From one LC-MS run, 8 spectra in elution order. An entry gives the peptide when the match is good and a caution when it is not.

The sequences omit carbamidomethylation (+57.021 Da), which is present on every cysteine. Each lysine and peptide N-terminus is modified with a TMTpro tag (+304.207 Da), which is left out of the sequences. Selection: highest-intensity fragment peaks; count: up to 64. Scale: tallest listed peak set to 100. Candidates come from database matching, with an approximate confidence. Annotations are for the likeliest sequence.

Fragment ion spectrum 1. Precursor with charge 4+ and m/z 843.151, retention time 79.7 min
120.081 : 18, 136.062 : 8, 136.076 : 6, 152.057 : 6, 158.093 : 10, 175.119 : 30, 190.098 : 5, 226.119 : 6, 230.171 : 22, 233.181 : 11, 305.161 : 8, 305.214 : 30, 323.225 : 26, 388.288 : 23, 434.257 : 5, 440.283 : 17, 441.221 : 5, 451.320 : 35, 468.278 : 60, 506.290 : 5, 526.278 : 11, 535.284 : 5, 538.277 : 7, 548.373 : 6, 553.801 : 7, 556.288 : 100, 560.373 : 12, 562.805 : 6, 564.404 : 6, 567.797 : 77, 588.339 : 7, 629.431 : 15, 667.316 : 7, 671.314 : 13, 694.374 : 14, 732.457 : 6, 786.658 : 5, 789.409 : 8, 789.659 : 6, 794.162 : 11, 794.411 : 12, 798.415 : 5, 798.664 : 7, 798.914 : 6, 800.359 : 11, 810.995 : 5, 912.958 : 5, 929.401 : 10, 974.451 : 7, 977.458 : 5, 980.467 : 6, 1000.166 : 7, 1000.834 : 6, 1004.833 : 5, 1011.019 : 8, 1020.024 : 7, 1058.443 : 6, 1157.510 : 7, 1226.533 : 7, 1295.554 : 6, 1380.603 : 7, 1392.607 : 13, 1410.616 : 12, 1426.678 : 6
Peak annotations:
- imm F, 120.081
- imm Y, 136.076
- y1-NH3, 158.093
- y1, 175.119
- y2-NH3, 305.161
- cleaved tag, 305.214
- a1, 440.283
- b1, 468.278
- b6^2, 526.278
- y4-H2O, 538.277
- y4, 556.288
- b7-H3PO4^2, 567.797
- internal-PVK, 629.431
- y5, 671.314
- b3, 694.374
- y6, 800.359
- y7, 929.401
- y15-H3PO4^2, 1020.024
- y8, 1058.443
- y9, 1157.510
- y10-H3PO4, 1226.533
- y12-H3PO4, 1410.616
Proposed peptides:
1. YPESNRT[+79.9663]PVKPSS[+79.9663]VEEEDSFFR picked at isotope +1 - 0.80
2. YPESNRT[+79.9663]PVKPS[+79.9663]SVEEEDSFFR picked at isotope +1 - 0.20
Neutral mass: 3368.575 Da (M+1 peak)

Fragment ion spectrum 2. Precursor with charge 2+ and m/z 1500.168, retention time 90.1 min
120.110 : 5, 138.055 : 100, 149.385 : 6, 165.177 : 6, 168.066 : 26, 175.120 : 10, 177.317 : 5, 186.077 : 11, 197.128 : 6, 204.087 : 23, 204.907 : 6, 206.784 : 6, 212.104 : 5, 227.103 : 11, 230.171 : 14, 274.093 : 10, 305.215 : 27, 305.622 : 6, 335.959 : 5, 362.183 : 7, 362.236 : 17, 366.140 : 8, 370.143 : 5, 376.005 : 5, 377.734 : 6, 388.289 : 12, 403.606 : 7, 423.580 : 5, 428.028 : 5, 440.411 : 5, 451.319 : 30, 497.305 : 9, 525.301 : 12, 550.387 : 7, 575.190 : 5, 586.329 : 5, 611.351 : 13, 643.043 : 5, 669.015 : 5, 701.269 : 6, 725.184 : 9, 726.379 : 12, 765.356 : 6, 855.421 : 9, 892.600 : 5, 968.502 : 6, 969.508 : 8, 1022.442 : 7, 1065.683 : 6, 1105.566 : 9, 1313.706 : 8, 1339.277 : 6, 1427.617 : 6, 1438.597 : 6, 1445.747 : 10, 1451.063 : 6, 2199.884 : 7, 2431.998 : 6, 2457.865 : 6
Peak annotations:
- cleaved tag, 305.215
- b1, 362.236
- y1, 451.319
- a2, 497.305
- b2, 525.301
- y2, 611.351
- y3, 726.379
- y4, 855.421
- y5, 968.502
- y5 isotope, 969.508
- y6, 1105.566
Proposed peptides:
1. GYTS[+79.9663]EDDTWEPEVHLEDCK picked at isotope +1 - 0.50
2. GYT[+79.9663]SEDDTWEPEVHLEDCK picked at isotope +1 - 0.25
3. GYTSEDDT[+79.9663]WEPEVHLEDCK picked at isotope +1 - 0.10
Neutral mass: 2998.321 Da (M+1 peak)

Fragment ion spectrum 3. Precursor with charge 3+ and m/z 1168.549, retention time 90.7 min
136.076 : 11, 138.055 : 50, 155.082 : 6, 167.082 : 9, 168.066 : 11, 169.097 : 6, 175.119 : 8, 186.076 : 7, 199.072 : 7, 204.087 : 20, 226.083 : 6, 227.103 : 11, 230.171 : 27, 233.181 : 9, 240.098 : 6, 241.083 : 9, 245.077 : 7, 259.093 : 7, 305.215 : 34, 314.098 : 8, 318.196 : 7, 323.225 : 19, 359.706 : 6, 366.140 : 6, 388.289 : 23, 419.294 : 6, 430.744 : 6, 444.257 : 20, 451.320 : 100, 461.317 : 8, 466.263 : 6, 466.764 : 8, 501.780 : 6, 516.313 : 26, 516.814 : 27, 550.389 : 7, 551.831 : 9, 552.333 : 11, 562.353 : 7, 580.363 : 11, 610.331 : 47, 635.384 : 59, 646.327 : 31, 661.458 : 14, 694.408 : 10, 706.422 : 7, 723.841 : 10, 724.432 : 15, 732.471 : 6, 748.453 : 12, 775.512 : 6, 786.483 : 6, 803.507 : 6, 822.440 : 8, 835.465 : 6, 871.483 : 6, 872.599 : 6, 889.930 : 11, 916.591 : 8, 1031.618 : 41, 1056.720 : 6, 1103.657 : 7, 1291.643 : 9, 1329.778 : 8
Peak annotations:
- cleaved tag, 305.215
- b3^2, 323.225
- y1, 451.320
- b1, 461.317
- y2-H2O, 562.353
- y2, 580.363
- y3, 694.408
Proposed peptides:
1. RLAALALASSENSS[+79.9663]T[+79.9663]PEECEEVNEK picked at isotope +1 - 0.15
2. RLAALALASSENS[+79.9663]ST[+79.9663]PEECEEVNEK picked at isotope +1 - 0.10
3. RLAALALASS[+79.9663]ENSST[+79.9663]PEECEEVNEK picked at isotope +1 - 0.05
4. RLAALALASSENS[+79.9663]S[+79.9663]TPEECEEVNEK picked at isotope +1 - 0.05
Neutral mass: 3502.625 Da (M+1 peak)

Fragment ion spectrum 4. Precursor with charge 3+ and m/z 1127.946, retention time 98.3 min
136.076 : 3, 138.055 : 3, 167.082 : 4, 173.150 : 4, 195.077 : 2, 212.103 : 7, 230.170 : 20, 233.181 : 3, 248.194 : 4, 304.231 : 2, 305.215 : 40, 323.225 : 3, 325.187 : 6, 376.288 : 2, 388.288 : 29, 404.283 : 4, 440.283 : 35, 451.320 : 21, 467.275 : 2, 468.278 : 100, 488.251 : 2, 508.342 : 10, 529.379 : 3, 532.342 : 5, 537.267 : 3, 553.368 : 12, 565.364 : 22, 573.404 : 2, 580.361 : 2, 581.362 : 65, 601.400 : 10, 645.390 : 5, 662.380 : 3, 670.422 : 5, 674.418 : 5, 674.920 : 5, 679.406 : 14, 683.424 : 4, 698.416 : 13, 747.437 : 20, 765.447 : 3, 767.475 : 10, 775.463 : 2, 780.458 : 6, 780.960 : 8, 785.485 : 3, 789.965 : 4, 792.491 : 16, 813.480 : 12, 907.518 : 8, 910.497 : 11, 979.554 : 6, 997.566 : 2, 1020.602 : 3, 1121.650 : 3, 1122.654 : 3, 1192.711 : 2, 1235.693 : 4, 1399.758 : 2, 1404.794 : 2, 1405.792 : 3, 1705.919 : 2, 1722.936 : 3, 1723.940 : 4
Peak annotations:
- imm Y, 136.076
- internal-PN, 212.103
- cleaved tag, 305.215
- internal-PNL, 325.187
- a1, 440.283
- y1, 451.320
- b1, 468.278
- internal-PNLY, 488.251
- y2, 508.342
- internal-PDPNL, 537.267
- a2, 553.368
- y3, 565.364
- b2, 581.362
- internal-PAK, 601.400
- internal-KPD, 645.390
- y4-NH3, 662.380
- b7-H3PO4^2, 674.418
- b7-H3PO4^2 isotope, 674.920
- y4, 679.406
- b4-H3PO4, 747.437
- y5-NH3, 775.463
- b9-H3PO4^2, 780.458
- b9-H3PO4^2 isotope, 780.960
- y5, 792.491
- internal-PAKPD, 813.480
- y6, 907.518
- y7, 1020.602
- y8, 1121.650
- y8 isotope, 1122.654
- y9, 1235.693
- y13-NH3, 1705.919
- y13, 1722.936
- y13 isotope, 1723.940
Proposed peptides:
1. YLPS[+79.9663]PAKPDPNLYNTLDLNGGK picked at isotope +2 - 0.98
Neutral mass: 3380.816 Da (M+2 peak)

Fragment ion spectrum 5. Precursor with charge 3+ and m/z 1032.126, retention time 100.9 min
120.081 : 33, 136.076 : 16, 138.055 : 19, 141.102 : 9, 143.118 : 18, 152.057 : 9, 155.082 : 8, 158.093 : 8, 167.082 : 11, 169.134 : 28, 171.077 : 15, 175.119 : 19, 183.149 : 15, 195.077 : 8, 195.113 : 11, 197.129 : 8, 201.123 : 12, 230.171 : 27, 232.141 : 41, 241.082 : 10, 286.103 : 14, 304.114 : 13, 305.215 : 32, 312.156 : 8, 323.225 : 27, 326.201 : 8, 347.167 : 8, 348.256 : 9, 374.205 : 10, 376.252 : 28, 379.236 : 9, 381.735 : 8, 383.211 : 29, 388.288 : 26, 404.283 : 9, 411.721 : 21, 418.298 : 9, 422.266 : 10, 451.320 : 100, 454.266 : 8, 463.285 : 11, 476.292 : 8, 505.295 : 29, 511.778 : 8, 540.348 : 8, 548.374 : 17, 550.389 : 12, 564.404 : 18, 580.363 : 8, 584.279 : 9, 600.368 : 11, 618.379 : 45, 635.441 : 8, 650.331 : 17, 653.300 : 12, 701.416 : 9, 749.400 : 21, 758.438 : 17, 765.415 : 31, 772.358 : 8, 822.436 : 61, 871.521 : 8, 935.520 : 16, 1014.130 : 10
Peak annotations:
- imm F, 120.081
- y1-NH3, 158.093
- y1, 175.119
- y2, 232.141
- internal-STD-H2O, 286.103
- internal-STD, 304.114
- cleaved tag, 305.215
- internal-PVD, 312.156
- y3, 347.167
- a1, 348.256
- b1, 376.252
- b2, 505.295
- b3-H2O, 600.368
- b3, 618.379
- b4-CH4SO, 701.416
- b5-CH4SO, 758.438
- b4, 765.415
- b5, 822.436
- b6-CH4SO, 871.521
- b6, 935.520
Proposed peptides:
1. AELM[+15.9949]GISTDIFPVDNSDT[+79.9663]S[+79.9663]SSVDGR picked at isotope +1 - 0.10
2. AELM[+15.9949]GISTDIFPVDNSDTS[+79.9663]S[+79.9663]SVDGR picked at isotope +1 - 0.10
3. AELM[+15.9949]GISTDIFPVDNS[+79.9663]DTS[+79.9663]SSVDGR picked at isotope +1 - 0.10
4. AELM[+15.9949]GIST[+79.9663]DIFPVDNS[+79.9663]DTSSSVDGR picked at isotope +1 - 0.05
Neutral mass: 3093.356 Da (M+1 peak)

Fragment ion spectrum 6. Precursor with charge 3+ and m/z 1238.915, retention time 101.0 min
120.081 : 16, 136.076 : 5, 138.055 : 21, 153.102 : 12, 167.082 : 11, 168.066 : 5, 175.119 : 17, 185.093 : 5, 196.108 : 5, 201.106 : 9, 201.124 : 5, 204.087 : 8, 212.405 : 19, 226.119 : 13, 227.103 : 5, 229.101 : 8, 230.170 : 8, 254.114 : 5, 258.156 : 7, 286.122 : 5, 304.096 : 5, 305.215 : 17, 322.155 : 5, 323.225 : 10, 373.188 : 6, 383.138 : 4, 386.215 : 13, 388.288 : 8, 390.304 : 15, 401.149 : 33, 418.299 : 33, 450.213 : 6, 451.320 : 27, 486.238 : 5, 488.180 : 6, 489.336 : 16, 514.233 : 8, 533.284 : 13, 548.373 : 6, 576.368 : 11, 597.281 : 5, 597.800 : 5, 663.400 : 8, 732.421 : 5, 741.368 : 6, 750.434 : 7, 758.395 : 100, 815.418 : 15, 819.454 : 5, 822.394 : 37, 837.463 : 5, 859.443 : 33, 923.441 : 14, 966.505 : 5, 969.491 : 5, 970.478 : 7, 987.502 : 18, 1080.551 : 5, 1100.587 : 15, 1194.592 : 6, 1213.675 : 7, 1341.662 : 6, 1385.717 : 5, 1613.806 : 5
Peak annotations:
- imm F, 120.081
- y1, 175.119
- y2-CH4SO, 258.156
- internal-PMG, 286.122
- internal-MGD, 304.096
- cleaved tag, 305.215
- y2, 322.155
- internal-PQF, 373.188
- y3-CH4SO, 386.215
- a1, 390.304
- internal-PMGD, 401.149
- b1, 418.299
- y3, 450.213
- b2, 489.336
- internal-PMGDI, 514.233
- y4-CH4SO, 533.284
- a3, 548.373
- b3, 576.368
- y4, 597.281
- b4, 663.400
- b5-H2O, 732.421
- b5, 750.434
- y6-CH4SO, 758.395
- b6-H2O, 819.454
- y6, 822.394
- b6, 837.463
- y7-CH4SO, 859.443
- y7, 923.441
- b7, 966.505
- y8-CH4SO, 987.502
- b8, 1080.551
- y9-CH4SO, 1100.587
- b9, 1194.592
- y10-CH4SO, 1213.675
- b10, 1341.662
- y12-CH4SO, 1385.717
- y14-CH4SO, 1613.806
Proposed peptides:
1. IASSSSENNFLSGS[+79.9663]PSSPMGDILQTPQFQM[+15.9949]R picked at isotope +1 - 0.40
2. IASSSSENNFLSGSPSS[+79.9663]PMGDILQTPQFQM[+15.9949]R picked at isotope +1 - 0.30
3. IASSSSENNFLS[+79.9663]GSPSSPMGDILQTPQFQM[+15.9949]R picked at isotope +1 - 0.15
4. IASSSSENNFLSGSPS[+79.9663]SPMGDILQTPQFQM[+15.9949]R picked at isotope +1 - 0.10
Neutral mass: 3713.723 Da (M+1 peak)

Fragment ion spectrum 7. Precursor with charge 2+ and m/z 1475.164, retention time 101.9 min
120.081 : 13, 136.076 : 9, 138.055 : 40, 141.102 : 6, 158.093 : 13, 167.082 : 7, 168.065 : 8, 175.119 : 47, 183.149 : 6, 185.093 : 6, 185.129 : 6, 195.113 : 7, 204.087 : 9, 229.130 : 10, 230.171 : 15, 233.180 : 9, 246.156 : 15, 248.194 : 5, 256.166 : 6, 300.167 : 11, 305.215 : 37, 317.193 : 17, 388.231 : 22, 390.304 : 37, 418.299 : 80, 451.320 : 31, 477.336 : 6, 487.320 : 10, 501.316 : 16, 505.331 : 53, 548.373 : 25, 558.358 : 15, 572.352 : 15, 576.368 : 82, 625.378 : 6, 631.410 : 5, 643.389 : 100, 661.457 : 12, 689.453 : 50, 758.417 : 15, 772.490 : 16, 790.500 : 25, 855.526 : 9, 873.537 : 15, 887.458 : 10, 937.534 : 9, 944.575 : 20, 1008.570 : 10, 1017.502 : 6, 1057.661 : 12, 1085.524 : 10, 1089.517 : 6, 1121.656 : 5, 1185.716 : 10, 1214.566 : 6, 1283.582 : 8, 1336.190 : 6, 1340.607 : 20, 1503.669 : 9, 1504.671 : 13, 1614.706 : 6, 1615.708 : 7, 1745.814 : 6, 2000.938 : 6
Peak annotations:
- imm Y, 136.076
- y1-NH3, 158.093
- y1, 175.119
- internal-AI, 185.129
- y2-NH3, 229.130
- y2, 246.156
- internal-AAL, 256.166
- y3-NH3, 300.167
- cleaved tag, 305.215
- y3, 317.193
- y4, 388.231
- a1, 390.304
- b1, 418.299
- a2, 477.336
- b2-H2O, 487.320
- y5, 501.316
- b2, 505.331
- a3, 548.373
- b3-H2O, 558.358
- y6, 572.352
- b3, 576.368
- y7, 643.389
- a4, 661.457
- b4, 689.453
- y8, 758.417
- b5-H2O, 772.490
- b5, 790.500
- b6-CH4SO, 873.537
- y9, 887.458
- b6, 937.534
- b7-CH4SO, 944.575
- b7, 1008.570
- b8-CH4SO, 1057.661
- y11-H3PO4, 1085.524
- b8, 1121.656
- y12-H3PO4, 1214.566
Proposed peptides:
1. LSAITM[+15.9949]ALQ[+0.9840]YGS[+79.9663]ES[+79.9663]EEDAALAAAR - 0.55
2. LSAITM[+15.9949]ALQYGS[+79.9663]ES[+79.9663]EEDAALAAAR picked at isotope +1 - 0.25
3. LSAITM[+15.9949]ALQY[+79.9663]GSES[+79.9663]EEDAALAAAR picked at isotope +1 - 0.10
Neutral mass: 2948.313 Da

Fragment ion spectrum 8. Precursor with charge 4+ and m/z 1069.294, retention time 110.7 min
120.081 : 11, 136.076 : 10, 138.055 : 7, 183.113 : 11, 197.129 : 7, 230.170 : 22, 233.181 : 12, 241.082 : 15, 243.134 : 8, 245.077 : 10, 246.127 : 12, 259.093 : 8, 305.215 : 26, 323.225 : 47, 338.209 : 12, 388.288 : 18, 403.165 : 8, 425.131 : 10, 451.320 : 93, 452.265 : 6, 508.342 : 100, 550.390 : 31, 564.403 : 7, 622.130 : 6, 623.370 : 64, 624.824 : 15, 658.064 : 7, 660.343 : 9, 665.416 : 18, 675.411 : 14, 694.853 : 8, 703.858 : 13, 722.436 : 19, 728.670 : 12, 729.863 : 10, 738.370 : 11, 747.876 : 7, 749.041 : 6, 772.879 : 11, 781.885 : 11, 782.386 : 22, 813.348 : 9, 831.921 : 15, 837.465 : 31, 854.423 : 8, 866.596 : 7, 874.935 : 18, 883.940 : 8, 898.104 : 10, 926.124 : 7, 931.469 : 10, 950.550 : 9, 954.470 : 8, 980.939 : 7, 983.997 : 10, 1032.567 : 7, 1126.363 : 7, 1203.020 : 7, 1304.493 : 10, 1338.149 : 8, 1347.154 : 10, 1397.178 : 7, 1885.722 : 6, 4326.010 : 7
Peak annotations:
- internal-EE-H2O, 241.082
- internal-IE, 243.134
- internal-EE, 259.093
- cleaved tag, 305.215
- b3^2, 338.209
- internal-CIE, 403.165
- y1, 451.320
- b5^2, 452.265
- y2, 508.342
- y3, 623.370
- b8^2, 624.824
- b9^2, 660.343
- b3, 675.411
- b10-H2O^2, 694.853
- b10^2, 703.858
- y4, 722.436
- b11-H2O^2, 738.370
- b12-H2O^2, 781.885
- b12-H2O^2 isotope, 782.386
- y5, 837.465
- b14-H2O^2, 874.935
- b14^2, 883.940
- b24^3, 898.104
- b15-H2O^2, 931.469
- y6, 950.550
- b16^2, 983.997
- b6, 1032.567
- b24-NH3^2, 1338.149
Proposed peptides:
1. RVDVEESEASSSVSISHSASATGNVCIEEIDVDGK picked at isotope +2 - 0.80
2. RVDVEESEASSSVSISHSASATGN[+0.9840]VCIEEIDVDGK picked at isotope +1 - 0.10
Neutral mass: 4273.147 Da (M+2 peak)

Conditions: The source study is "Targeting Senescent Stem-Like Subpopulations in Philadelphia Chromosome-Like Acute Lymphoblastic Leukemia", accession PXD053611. The specimen is from Mus musculus. Conditions of this sample: run type: fraction series; material: leukemia cells from xenograft; health: CRLF2-rearranged Ph-like B-cell acute lymphoblastic leukemia; treatment: ruxolitinib in vivo; extract: TiO2 phosphopeptide enrichment; mixed channels: ruxolitinib 0, 3, 7, 28, 56 days in two xenograft models; fraction: 12. Digestion enzyme: trypsin. Recorded with HCD fragmentation (instrument: Q Exactive HF).